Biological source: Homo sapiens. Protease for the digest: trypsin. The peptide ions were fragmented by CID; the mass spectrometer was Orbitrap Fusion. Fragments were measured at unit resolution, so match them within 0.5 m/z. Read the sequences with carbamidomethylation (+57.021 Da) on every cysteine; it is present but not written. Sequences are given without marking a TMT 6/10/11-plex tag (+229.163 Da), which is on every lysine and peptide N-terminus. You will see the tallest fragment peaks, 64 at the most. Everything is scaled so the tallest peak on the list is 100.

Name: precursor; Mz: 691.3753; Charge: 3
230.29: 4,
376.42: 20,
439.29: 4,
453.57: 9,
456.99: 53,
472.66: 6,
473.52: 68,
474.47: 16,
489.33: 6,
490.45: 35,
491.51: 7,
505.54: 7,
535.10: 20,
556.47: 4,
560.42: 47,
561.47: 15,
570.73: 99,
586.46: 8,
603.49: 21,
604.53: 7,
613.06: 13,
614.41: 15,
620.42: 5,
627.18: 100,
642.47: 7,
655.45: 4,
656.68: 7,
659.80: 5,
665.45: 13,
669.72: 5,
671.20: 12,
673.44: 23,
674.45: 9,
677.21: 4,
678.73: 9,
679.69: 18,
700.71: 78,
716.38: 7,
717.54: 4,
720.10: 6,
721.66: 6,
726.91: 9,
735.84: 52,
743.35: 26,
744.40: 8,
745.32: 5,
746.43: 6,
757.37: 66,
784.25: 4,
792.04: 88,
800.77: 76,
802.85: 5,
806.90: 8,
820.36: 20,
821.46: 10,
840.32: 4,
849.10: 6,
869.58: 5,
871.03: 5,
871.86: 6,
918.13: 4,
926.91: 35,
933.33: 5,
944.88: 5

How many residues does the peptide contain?
14 residues.

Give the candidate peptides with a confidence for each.
AYGSHCYALFLSPK
P(correct): 99%
Next best: none

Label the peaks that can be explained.
627.18 b9^2
570.73 b8^2
700.71 b10^2
800.77 b12^2
473.52 y2
757.37 b11^2
560.42 y3
673.44 y4
535.10 b7^2
376.42 y1
820.36 y5
474.47 y2 13C
561.47 y3 13C
821.46 y5 13C
674.45 y4 13C
453.57 b6^2
849.10 b13^2